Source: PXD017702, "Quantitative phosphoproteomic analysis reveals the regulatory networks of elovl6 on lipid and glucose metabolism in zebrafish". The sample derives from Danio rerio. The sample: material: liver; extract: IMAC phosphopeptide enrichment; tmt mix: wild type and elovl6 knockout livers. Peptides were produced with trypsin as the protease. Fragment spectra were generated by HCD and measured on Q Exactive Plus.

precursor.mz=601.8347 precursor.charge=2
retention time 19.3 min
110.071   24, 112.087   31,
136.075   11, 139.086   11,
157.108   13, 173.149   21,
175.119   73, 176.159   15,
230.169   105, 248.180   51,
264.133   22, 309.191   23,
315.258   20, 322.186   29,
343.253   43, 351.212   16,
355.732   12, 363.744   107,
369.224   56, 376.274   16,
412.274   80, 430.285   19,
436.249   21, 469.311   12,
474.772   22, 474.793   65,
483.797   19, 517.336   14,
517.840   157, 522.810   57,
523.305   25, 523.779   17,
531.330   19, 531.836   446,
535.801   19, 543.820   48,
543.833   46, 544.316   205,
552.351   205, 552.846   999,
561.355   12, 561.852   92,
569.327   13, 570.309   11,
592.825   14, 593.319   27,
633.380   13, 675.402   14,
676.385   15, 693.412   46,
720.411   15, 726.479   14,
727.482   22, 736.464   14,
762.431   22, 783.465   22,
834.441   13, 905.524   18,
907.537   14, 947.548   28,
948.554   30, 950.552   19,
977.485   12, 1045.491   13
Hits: {"[TMT6plex]-LS[Phospho]PARPPR": "95%"}
Elemental formula: C47[13C]4H89N15[15N]O15P
Error: +1.1 ppm
Bonds covered: 4 of 7
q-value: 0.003
Species: Danio rerio
Observed mass: 1201.655 Da
Order not fixed by the main ion series: P3-R5
Identified fragments: 112.087 R-NH3 immonium, 157.108 y1-H2O+, 175.119 y1+, 230.169 intact tag, 315.258 a1+, 343.253 b1+, 351.212 y3-H2O+, 369.224 y3+, 412.274 b2-H3PO4+, 552.846 precursor-H3PO4++, 592.825 precursor-H2O++, 593.319 precursor-NH3++, 676.385 y6-NH3+, 693.412 y6+, 736.464 b5-H3PO4+, 762.431 y7-H3PO4+, 834.441 b5+